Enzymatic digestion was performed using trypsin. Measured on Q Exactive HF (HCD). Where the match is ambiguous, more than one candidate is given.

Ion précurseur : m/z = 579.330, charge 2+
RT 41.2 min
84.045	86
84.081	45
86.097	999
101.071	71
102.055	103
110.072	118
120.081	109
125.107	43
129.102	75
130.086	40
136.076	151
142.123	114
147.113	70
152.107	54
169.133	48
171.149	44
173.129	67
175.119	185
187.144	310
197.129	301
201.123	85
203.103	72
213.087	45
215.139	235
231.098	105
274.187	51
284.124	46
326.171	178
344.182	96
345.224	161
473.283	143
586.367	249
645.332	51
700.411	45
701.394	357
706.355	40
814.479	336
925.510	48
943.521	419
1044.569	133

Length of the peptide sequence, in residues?
10 amino acid residues.

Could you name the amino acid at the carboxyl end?
Arginine, R.

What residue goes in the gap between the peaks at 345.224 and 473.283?
The separation is 128.059, consistent with glutamine (Q) at residue mass 128.059.

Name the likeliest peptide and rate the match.
LTELN[Deamidated]LQAVR - 98%

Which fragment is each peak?
  84.05 immonium E-18
  86.10 immonium L/I
  101.07 immonium Q
  102.06 immonium E
  175.12 y1
  187.14 a2
  197.13 b2-18
  203.10 internal TE-28
  213.09 internal TE-18
  215.14 b2
  231.10 internal TE
  274.19 y2
  326.17 b3-18
  344.18 b3
  345.22 y3
  473.28 y4
  586.37 y5
  701.39 y6
  814.48 y7
  925.51 y8-18
  943.52 y8
  1044.57 y9

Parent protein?
Phasin (PHA-granule associated protein) (phaP3, Q0K9Q2), residues 34 to 43.